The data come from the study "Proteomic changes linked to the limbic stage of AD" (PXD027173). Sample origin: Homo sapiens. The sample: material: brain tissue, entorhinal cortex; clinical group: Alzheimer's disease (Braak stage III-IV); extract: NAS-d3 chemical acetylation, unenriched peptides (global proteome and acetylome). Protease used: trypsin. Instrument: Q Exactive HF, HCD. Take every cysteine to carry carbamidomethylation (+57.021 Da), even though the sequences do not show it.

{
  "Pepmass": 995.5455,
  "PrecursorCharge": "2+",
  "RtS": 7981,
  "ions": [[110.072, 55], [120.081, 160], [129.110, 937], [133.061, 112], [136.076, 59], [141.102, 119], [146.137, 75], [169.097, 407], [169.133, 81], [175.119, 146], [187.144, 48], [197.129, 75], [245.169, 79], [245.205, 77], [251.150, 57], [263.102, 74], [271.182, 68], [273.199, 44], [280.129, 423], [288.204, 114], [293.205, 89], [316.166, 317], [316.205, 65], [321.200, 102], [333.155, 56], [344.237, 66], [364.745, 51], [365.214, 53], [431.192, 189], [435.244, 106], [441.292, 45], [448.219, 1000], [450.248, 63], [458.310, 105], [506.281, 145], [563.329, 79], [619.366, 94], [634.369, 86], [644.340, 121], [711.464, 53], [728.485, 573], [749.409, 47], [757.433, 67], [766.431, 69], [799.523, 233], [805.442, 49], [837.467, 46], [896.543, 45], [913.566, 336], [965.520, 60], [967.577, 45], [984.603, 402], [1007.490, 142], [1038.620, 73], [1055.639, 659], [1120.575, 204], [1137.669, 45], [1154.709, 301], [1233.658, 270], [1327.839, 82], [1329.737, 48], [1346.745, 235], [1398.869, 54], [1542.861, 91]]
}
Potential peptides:
1) HIAQLAGNSDLILPVPAFN - 0.99
Elemental formula: C91H144N24O26 | Share of listed intensity explained: 36% | Bond coverage: 11 of 18 | Measured neutral mass: 1989.076 Da | Peptide ends: one end was not made by the enzyme
Fragment annotation: y_4 448.22, y_2 280.13, int PAF 316.17, b_12 1233.66, b_13 1346.75, b_11 1120.58, y_4-NH3 431.19, immonium F 120.08, b_10 1007.49, y_6 644.34, y_1 133.06, b_15 1542.86, b_6 634.37, b_5 563.33, y_2-NH3 263.10, b_4 450.25, b_2 251.15, y_3-H2O 333.16, immonium H 110.07